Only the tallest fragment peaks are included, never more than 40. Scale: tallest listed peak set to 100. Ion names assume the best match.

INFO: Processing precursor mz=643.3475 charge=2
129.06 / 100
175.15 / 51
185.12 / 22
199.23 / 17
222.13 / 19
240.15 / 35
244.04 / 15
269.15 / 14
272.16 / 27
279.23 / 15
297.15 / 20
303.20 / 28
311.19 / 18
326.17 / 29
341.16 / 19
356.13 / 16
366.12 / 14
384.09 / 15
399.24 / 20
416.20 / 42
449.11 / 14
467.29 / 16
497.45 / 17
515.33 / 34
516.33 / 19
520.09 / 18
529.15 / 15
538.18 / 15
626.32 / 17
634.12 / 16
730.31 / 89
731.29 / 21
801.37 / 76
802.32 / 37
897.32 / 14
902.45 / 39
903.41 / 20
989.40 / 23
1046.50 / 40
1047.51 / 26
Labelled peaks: 175.15 y1 +R | 303.20 y2 +Q | 416.20 y3 +L | 515.33 y4 +V | 730.31 y6 +SQ | 801.37 y7 +A | 902.45 y8 +T | 989.40 y9 +S | 1046.50 y10 +G | 240.15 b2 +(-18.01)-EK | 297.15 b3 +G | 384.09 b4 +S | 399.24 y3-NH3 | 222.13 b2-H2O | 279.23 b3-H2O | 366.12 b4-H2O | 467.29 b5-H2O | 538.18 b6-H2O | 269.15 a3 | 356.13 a4 | 626.32 y5-NH3 or b7-NH3 | 634.12 precursor-H2O^2 | 731.29 y6 isotope | 802.32 y7 isotope | 903.41 y8 isotope | 1047.51 y10 isotope
Potential peptides:
#1 (-18.01)-EKGSTASQVLQR - almost certain
Modifications: dehydration on the N-terminus
Calculated monoisotopic mass: 1284.6786 Da
Error: +1.4 ppm
Matched intensity: 69%
Residues the ladder does not order: E1-K2, S7-Q8

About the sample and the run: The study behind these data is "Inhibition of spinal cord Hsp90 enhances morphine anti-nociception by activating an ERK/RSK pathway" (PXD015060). Sample origin: Mus musculus. Sample conditions: material: spinal cord lysate; extract: SDS-PAGE gel slice, in-gel trypsin digest. The data come from Orbitrap Fusion Lumos. Expect fragment mass errors of up to 0.5 m/z.